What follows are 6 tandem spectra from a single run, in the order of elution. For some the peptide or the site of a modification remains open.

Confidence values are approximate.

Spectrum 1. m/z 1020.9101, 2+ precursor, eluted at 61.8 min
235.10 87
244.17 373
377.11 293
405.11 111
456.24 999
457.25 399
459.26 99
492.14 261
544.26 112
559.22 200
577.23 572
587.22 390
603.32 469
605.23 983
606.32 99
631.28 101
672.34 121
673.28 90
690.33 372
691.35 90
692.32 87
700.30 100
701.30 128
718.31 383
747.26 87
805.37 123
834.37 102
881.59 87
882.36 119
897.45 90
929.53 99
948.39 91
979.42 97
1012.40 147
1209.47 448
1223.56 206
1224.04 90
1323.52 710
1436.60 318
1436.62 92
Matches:
1) SC(+71.04)DDLLNDDC(+71.04)DSFPDPK (very strong)
PTMs: propionamide on C2 and propionamide on C10
Calculated mass: 2039.8088 Da
Intensity explained: 74%
Backbone bonds with an ion: 11 of 16
Stretches of unproven order: S1-D3, P14-D15, P16-K17
Peak annotations: 244.17 -> y2; 377.11 -> b3; 405.11 -> internal-C(+71.04)DD; 456.24 -> y4; 492.14 -> b4; 577.23 -> a5; 587.22 -> b5-H2O; 603.32 -> y5; 605.23 -> b5; 672.34 -> y6-H2O; 690.33 -> y6; 700.30 -> b6-H2O; 718.31 -> b6; 805.37 -> y7; 979.42 -> y8; 1012.40 -> parent-NH3^2; 1209.47 -> y10; 1323.52 -> y11; 1436.60 -> y12

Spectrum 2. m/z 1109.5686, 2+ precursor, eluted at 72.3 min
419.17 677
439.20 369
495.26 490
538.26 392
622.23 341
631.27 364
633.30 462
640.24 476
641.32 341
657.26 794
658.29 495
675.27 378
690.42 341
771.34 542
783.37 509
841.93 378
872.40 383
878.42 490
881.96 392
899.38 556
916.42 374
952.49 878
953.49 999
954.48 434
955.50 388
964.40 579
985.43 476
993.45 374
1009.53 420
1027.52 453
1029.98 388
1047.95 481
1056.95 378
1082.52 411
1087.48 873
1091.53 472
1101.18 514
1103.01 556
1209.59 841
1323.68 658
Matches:
1) GFSFVASSLIQEPSQQDLHK (strong)
PTMs: none
Calculated mass: 2217.1066 Da
Intensity explained: 28%
Backbone bonds with an ion: 5 of 19
Stretches of unproven order: G1-F4, A6-S8, Q11-E12, P13-K20
Peak annotations: 439.20 -> b4; 495.26 -> y4-NH3; 538.26 -> b5; 783.37 -> b8; 881.96 -> y16-NH3^2; 952.49 -> y8; 953.49 -> y8 iso1; 955.50 -> y17-NH3^2; 1009.53 -> b10; 1209.59 -> y10

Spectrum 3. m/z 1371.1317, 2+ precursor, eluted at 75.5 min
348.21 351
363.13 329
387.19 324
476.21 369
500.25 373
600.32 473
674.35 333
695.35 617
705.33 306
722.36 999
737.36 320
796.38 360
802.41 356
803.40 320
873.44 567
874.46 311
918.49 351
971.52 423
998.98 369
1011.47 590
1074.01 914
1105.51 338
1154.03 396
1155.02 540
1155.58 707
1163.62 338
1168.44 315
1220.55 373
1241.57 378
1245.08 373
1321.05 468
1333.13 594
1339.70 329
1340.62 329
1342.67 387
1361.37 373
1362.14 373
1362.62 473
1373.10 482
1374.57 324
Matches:
1) FIC(+71.04)TSVPVDADM(+15.99)C(+71.04)AASVAAGGAEELR (weak)
Peak annotations: 363.13 -> internal-C(+71.04)TS; 674.35 -> y6; 722.36 -> b6; 802.41 -> y8; 873.44 -> y9; 1154.03 -> y23^2; 1362.14 -> parent-H2O^2; 1362.62 -> parent-NH3^2

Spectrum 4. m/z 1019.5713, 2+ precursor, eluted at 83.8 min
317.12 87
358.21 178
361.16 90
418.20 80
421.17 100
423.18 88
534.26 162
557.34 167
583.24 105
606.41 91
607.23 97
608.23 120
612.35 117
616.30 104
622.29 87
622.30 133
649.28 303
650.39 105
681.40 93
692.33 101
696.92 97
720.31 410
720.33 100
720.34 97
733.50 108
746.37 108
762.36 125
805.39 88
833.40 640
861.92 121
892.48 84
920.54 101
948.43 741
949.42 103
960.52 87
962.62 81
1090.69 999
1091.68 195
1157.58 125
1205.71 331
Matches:
1) LSDFADALDPPLLIAKPNK (strong)
PTMs: none
Calculated mass: 2037.1146 Da
Intensity explained: 56%
Backbone bonds with an ion: 7 of 18
Stretches of unproven order: L1-A5, P10-I14, A15-K16, P17-K19
Peak annotations: 358.21 -> y3; 421.17 -> internal-SDFA; 534.26 -> b5; 557.34 -> y5; 649.28 -> b6; 720.31 -> b7; 833.40 -> b8; 948.43 -> b9; 1090.69 -> y10; 1205.71 -> y11

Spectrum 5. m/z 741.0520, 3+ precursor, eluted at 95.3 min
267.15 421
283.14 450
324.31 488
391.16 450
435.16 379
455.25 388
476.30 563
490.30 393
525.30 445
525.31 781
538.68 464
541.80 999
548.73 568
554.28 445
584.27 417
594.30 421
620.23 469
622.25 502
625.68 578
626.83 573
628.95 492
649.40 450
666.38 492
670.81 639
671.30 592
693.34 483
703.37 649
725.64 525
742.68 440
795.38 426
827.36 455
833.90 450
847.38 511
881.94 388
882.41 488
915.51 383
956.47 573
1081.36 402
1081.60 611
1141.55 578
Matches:
1) GEPLGVIC(+71.04)NWPPALESALQR (weak)
Peak annotations: 666.38 -> b7; 703.37 -> y6; 1081.60 -> y10

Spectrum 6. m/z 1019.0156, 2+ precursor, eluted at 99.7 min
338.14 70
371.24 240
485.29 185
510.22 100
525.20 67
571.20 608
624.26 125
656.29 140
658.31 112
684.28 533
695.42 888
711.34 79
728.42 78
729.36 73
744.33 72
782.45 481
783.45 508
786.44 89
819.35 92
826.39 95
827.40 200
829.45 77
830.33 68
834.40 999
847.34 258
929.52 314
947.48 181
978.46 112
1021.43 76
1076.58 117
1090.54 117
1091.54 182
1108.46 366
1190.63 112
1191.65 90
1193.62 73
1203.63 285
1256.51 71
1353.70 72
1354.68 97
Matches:
1) LGSGDDISVFVIPLGGPGSYS (strong)
PTMs: none
Calculated mass: 2036.0102 Da
Intensity explained: 25%
Backbone bonds with an ion: 6 of 20
Stretches of unproven order: L1-I7, S8-V9, F10-V11, P13-L14, P17-S21
Peak annotations: 510.22 -> y5; 624.26 -> y7; 658.31 -> b7; 826.39 -> b9-H2O; 834.40 -> y9; 947.48 -> y10; 1090.54 -> b11; 1193.62 -> y12; 1203.63 -> b12

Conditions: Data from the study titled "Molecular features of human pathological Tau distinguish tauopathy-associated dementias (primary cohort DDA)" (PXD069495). Organism of origin: Homo sapiens. Proteolytic enzyme: trypsin. Instrument used: timsTOF Pro.